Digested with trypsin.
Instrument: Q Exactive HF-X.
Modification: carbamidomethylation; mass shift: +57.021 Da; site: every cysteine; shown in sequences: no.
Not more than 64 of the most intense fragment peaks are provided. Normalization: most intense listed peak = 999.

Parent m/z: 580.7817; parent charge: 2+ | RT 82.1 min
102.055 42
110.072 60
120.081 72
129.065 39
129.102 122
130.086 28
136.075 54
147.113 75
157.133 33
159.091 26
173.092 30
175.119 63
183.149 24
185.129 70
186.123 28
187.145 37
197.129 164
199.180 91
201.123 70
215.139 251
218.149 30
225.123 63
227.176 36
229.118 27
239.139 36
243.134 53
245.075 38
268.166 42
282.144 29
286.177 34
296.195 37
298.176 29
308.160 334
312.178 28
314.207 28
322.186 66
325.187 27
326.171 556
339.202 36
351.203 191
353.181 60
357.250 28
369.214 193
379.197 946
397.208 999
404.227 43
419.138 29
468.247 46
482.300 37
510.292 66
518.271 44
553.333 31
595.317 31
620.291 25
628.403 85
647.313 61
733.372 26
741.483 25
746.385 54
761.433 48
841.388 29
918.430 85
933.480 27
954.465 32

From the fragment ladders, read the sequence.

The 2+ precursor ion, m/z 580.7817, has neutral mass 1159.549 Da.

Start at 19.018 (water plus a proton) and follow the y series from the C-terminus:
y1 147.113: +128.095 = K
y2 218.149: +71.036 = A
y3 404.227: +186.078 = W
y4 518.271: +114.044 = N
y5 647.313: +129.042 = E
y6 746.385: +99.072 = V
y8 918.430: +172.045 = a gap consistent with D + G
Step from the final y ion to the whole peptide (MH+): 242.13 = a gap consistent with E + L/I, or K + N

That gives [242.13][172.045]VENWAK; these steps do not settle the rest.

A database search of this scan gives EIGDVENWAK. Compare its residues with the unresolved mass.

The gap of 242.13 is EI, calculated 242.127.
The gap of 172.045 is GD, calculated 172.048.
Peptide mass: 1159.551 Da (calculated).

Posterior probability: 99%
Fragment matches: a1 (102.055); y1-H2O (129.102); y1-NH3 (130.086); y1 (147.113); imm W (159.091); y2-NH3 (201.123); a2 (215.139); y2 (218.149); b2-H2O (225.123); b2 (243.134); b3-H2O (282.144); y3 (404.227); y4 (518.271); y5 (647.313); y6 (746.385); y8 (918.430)